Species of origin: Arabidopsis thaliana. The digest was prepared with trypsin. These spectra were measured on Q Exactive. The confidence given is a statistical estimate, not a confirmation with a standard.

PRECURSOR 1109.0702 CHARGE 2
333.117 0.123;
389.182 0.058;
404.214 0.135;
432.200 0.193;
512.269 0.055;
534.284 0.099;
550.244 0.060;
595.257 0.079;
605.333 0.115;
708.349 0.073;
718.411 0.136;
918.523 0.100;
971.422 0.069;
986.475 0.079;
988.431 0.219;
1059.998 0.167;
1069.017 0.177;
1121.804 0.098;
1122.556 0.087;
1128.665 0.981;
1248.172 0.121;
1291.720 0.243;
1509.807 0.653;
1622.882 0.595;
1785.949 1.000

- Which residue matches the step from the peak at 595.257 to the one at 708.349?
  For a gap of 113.092, the match is leucine or isoleucine (L/I), with residue mass 113.084.

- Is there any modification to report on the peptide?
  Yes, oxidation on M1 and dioxidation on W7.

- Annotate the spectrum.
  y6+	534.284
y7+	605.333
y8+	718.411
y10+	918.523
y12+	1128.665
y13+	1291.720
y14+	1509.807
y15+	1622.882
y16+	1785.949
b3+	333.117
b5+	595.257
b6+	708.349

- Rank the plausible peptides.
  M[Oxidation]ANVYLW[Dioxidation]YPLSIIAGGTTAK - strong, 90%

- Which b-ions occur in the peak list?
  b3, b5 and b6.

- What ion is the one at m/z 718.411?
  The identity of the m/z 718.411 peak is y8+: the last 8 residues (IAGGTTAK), charge 1+.

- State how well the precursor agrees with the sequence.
  The mass error is +3.2 ppm, as the calculated m/z is 1109.0666.

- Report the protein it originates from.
  Protein HHL1, chloroplastic (HHL1, Q8LDL0), residues 89 to 108.